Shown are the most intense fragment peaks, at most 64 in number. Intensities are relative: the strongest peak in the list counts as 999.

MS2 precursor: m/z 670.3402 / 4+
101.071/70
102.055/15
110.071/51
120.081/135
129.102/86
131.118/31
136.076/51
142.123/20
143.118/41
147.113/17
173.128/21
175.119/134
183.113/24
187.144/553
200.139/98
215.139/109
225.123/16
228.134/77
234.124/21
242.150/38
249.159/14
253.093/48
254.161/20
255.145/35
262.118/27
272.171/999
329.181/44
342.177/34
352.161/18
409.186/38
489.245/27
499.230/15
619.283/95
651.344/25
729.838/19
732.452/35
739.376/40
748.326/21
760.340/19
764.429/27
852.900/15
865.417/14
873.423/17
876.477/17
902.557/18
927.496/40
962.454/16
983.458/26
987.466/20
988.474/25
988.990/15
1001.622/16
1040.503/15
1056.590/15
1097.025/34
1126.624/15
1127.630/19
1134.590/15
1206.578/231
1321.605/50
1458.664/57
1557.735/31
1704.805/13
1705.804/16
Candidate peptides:
* TLNINFFVHDPFTLEPYSRDPR, 0.90
Elemental formula: C124H180N32O35
Theoretical neutral mass: 2677.3289 Da
Precursor error: +1.0 ppm
Matched intensity: 69%
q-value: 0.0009
Neutral mass: 2677.332 Da
Residues the ladder does not order: T1-L2, I4-V8, H9-D10, P11-D20
Assignments: 102.055 (Imm-E), 110.071 (Imm-H), 120.081 (Imm-F), 136.076 (Imm-Y), 175.119 (y1), 187.144 (a2), 200.139 (internal-LN-CO), 215.139 (b2), 228.134 (internal-LN), 234.124 (internal-NF-CO), 253.093 (internal-HD), 254.161 (y2-H2O), 255.145 (y2-NH3), 262.118 (internal-NF), 272.171 (y2), 329.181 (b3), 342.177 (internal-NIN), 352.161 (internal-VHD), 409.186 (internal-NFF), 489.245 (internal-NINF), 499.230 (internal-FVHD), 619.283 (internal-PYSRD), 739.376 (y12²⁺), 865.417 (y14²⁺), 873.423 (y7-NH3)

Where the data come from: The study covers Homo sapiens and Mycobacterium tuberculosis H37Rv. The sample: material: exhaled breath condensate; extract: total protein, trypsin digest. Enzyme used for proteolysis: trypsin. Mass spectrometer used: Q Exactive HF-X.